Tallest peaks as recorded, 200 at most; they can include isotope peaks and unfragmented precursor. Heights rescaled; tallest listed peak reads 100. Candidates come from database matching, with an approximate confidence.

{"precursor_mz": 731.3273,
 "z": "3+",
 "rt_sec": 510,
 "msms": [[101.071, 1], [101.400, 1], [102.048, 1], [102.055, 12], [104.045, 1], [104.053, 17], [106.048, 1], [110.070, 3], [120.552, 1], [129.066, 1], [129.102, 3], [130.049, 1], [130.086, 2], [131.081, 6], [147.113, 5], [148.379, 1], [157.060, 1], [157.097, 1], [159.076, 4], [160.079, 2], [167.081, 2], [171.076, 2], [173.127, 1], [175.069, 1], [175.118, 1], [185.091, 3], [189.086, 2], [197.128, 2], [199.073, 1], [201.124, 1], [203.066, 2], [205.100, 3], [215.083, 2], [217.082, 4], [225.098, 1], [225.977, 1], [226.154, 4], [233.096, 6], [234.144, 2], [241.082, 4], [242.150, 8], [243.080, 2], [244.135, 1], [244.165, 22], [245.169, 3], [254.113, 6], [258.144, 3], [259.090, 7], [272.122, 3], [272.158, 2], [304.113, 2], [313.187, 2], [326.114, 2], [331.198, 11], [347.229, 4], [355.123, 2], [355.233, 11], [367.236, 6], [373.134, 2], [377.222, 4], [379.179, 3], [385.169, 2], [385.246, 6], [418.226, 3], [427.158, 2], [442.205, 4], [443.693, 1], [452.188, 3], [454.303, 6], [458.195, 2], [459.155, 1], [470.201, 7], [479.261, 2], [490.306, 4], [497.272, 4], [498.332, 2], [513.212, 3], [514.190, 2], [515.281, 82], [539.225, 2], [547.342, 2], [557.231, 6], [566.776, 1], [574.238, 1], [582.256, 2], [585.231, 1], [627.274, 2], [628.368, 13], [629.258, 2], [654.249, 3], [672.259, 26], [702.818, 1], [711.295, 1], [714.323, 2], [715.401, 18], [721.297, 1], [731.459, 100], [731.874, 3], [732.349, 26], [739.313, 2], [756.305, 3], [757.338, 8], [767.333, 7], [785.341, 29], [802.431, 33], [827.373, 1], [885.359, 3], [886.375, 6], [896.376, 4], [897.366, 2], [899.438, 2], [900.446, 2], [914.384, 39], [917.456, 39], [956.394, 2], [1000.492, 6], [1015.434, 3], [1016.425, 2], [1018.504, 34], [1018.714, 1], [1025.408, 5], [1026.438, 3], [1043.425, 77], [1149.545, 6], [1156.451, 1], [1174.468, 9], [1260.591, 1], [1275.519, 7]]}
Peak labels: 102.055 is imm E; 104.053 is imm M; 110.070 is imm H; 129.102 is y1-H2O; 130.086 is y1-NH3; 131.081 is a2; 147.113 is y1; 157.097 is y3-H2O++; 159.076 is b2; 167.081 is int. PS-H2O; 173.127 is int. SL-CO; 185.091 is int. PS; 189.086 is int. TD-CO; 199.073 is int. TD-H2O; 201.124 is int. SL; 203.066 is int. SD; 205.100 is int. MT-CO; 215.083 is int. MT-H2O; 217.082 is int. TD; 225.098 is int. SH; 226.154 is y2-H2O; 233.096 is int. MT; 241.082 is int. EE-H2O; 244.165 is y2; 245.169 is y2 isotope; 254.113 is int. PSS-H2O; 258.144 is y5++; 259.090 is int. EE; 272.122 is int. PSS; 304.113 is int. TDS; 313.187 is y3-H2O; 331.198 is y3; 418.226 is y4; 427.158 is int. SHSD; 442.205 is a5; 452.188 is b5-H2O; 470.201 is b5; 497.272 is y5-H2O; 513.212 is b10-H2O++; 515.281 is y5; 539.225 is b6-H2O; 557.231 is b6; 628.368 is y6; 629.258 is b12-H2O++; 654.249 is b7-H2O; 672.259 is b7; 715.401 is y7; 767.333 is b8-H2O; 785.341 is b8; 802.431 is y8; 896.376 is b9-H2O; 899.438 is y9-H2O; 900.446 is y9-H2O isotope; 914.384 is b9; 917.456 is y9; 1000.492 is y10-H2O; 1015.434 is a10; 1018.504 is y10; 1025.408 is b10-H2O; 1043.425 is b10; 1149.545 is y11; 1156.451 is b11-H2O; 1174.468 is b11; 1275.519 is b12
ID: SASSHSDIEEMTDSSLPSSPK (prob. 99%)
Modifications: none
Formula: C88H142N24O39S
Calculated monoisotopic mass: 2190.9587 Da
Precursor mass error: +0.6 ppm
Cleavages seen: 17 of 20
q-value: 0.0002

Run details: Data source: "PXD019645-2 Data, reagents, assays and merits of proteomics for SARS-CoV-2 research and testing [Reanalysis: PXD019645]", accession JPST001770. The proteins had been digested by trypsin. The peptides were measured on Orbitrap Fusion Lumos.